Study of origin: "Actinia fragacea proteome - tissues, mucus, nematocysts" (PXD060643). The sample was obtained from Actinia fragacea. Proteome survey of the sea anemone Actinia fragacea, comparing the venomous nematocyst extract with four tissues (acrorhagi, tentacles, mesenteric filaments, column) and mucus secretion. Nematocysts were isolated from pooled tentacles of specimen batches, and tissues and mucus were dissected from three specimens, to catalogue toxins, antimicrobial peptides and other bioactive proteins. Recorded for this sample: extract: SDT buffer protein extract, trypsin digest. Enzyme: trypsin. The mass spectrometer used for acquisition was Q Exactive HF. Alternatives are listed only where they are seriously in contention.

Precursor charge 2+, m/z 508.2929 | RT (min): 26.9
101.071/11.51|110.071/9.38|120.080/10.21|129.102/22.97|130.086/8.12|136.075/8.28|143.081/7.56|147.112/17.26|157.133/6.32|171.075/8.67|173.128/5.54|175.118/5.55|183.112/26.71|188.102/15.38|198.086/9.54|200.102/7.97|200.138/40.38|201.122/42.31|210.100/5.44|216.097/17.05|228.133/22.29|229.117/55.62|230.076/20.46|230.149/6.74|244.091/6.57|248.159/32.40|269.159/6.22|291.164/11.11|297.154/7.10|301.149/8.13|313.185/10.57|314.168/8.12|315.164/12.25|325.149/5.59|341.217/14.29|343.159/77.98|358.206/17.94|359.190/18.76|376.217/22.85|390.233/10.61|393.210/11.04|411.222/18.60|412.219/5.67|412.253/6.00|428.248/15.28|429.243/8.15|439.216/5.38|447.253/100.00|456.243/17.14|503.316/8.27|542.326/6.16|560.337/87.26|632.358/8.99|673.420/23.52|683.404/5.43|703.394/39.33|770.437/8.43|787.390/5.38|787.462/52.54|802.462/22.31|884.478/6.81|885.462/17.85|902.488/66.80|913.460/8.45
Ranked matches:
- IDNLIAQTK (confidence 0.99)
Modifications: none
Calculated mass: 1014.5710 Da
Mass error: +0.3 ppm
Intensity explained: 74%
Source protein: Profilin (LOC116295971, A0A6P8HWP0)
Protein positions: 7-15
Neutral mass: 1014.571 Da
Cleavage: one end was not made by the enzyme
Matched peaks: y_4 447.253 | y_5 560.337 | b_3 343.159 | y_8 902.488 | b_2 229.117 | y_7 787.462 | a_2 201.122 | int. NL-CO 200.138 | y_2 248.159 | y_6 673.420 | y_1-H2O 129.102 | y_3 376.217 | int. NL 228.133 | int. DN 230.076 | y_3-NH3 359.190 | y_3-H2O 358.206 | y_8-NH3 885.462 | y_1 147.112 | b_4 456.243 | a_4 428.248 | int. NLI 341.217 | a_3 315.164 | immonium Q 101.071 | int. IAQ 313.185 | y_7-NH3 770.437 | y_4-H2O 429.243 | int. AQT 301.149 | y_1-NH3 130.086 | int. AQ 200.102 | y_8-H2O 884.478 | y_2-H2O 230.149 | y_5-H2O 542.326 | int. NLIA 412.253 | b_3-H2O 325.149 | b_4-NH3 439.216